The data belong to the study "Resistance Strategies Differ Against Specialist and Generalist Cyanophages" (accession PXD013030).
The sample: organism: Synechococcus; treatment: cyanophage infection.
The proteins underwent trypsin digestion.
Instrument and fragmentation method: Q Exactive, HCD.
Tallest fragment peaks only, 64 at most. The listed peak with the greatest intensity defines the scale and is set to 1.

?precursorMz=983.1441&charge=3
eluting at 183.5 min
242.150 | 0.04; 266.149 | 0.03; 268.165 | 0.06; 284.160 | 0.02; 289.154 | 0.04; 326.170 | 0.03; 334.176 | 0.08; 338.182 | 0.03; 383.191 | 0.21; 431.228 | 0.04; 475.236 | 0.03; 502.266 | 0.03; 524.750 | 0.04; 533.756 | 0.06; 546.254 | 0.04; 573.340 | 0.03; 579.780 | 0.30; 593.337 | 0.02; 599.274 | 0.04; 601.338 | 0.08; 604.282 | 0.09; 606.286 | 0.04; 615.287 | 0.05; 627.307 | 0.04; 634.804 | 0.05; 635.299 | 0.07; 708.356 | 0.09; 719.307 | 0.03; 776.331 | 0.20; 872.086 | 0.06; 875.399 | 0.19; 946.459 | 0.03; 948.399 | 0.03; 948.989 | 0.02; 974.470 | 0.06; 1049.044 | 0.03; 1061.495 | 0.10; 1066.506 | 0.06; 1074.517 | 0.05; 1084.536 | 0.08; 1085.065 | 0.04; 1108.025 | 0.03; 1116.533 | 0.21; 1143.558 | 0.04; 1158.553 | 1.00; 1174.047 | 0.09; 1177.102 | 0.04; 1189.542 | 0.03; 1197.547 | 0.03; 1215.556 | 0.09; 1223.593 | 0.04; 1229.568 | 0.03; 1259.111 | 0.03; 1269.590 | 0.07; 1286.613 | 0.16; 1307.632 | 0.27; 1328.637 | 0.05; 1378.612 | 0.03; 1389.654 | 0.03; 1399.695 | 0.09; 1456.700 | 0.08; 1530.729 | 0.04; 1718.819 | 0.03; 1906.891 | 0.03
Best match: GIYPAVDPLDSTSTMLQPSVVGDEHYR
How sure: very strong, 99%
Close rivals: -
PTMs: none
Formula: C129H199N33O44S
Calculated monoisotopic mass: 2946.4069 Da
Mass error: +1.2 ppm
Explained intensity: 76%
Bonds covered: 19 of 26
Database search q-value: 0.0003
Neutral mass: 2946.410 Da
Stretches of unproven order: G1-Y3, P8-D10, S11-T12, S13-T14, Y26-R27
Fragment annotation: internal LQ (242.150) | internal PSV-H2O (266.149) | internal PAV (268.165) | internal PSV (284.160) | internal DPL (326.170) | b3 (334.176) | y2 (338.182) | internal PAVD (383.191) | b4 (431.228) | y3 (475.236) | b5 (502.266) | a6 (573.340) | y10^2 (579.780) | internal PAVDPL (593.337) | b6 (601.338) | y4 (604.282) | y11-H2O^2 (634.804) | y11-NH3^2 (635.299) | y5 (719.307) | y6 (776.331) | y24^3 (872.086) | y7 (875.399) | y8 (974.470) | y9 (1061.495) | y20-NH3^2 (1108.025) | y20^2 (1116.533) | y10 (1158.553) | y21^2 (1174.047) | y23^2 (1259.111) | y11-NH3 (1269.590) | y11 (1286.613) | y24^2 (1307.632) | y12 (1399.695) | y13 (1530.729) | y15 (1718.819) | y17 (1906.891)